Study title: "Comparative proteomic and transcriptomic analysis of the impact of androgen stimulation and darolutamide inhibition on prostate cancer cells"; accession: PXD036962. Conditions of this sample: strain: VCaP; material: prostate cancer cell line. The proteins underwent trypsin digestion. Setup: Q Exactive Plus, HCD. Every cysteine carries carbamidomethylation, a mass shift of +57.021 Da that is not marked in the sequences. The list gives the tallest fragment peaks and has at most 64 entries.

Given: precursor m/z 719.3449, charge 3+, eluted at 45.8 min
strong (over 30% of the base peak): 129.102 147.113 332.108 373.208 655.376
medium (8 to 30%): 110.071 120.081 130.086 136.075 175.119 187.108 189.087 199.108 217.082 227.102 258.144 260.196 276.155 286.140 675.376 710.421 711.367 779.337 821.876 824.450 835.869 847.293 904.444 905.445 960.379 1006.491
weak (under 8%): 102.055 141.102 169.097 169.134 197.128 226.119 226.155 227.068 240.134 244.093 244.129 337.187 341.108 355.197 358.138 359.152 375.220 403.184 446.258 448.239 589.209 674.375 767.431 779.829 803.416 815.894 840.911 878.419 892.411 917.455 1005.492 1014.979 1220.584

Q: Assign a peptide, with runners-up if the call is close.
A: {"KDDDDEEIGGPKEELIPEK": "99%"}

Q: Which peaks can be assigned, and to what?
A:
  147.113 y1
  276.155 y2
  373.208 y3
  187.108 y3(2+)
  655.376 y12(2+)
  244.129 b2
  359.152 b3
  589.209 b5
  847.293 b7
  960.379 b8
  779.337 b14(2+)
  835.869 b15(2+)
  892.411 b16(2+)
  129.102 y1-18
  130.086 y1-17
  258.144 y2-18
  355.197 y3-18
  226.119 b2-18
  227.102 b2-17
  226.155 internal PK
  102.055 immonium E

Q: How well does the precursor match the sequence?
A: With a calculated m/z of 719.3462, the error comes to -1.8 ppm.

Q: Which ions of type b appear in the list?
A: b2, b3, b5, b7, b8, b14, b15 and b16.

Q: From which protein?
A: N-alpha-acetyltransferase 15, NatA auxiliary subunit (NAA15, Q9BXJ9), residues 628 to 646.

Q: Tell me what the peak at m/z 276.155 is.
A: m/z 276.155 corresponds to y2, i.e. the last 2 residues (EK), charge 1+.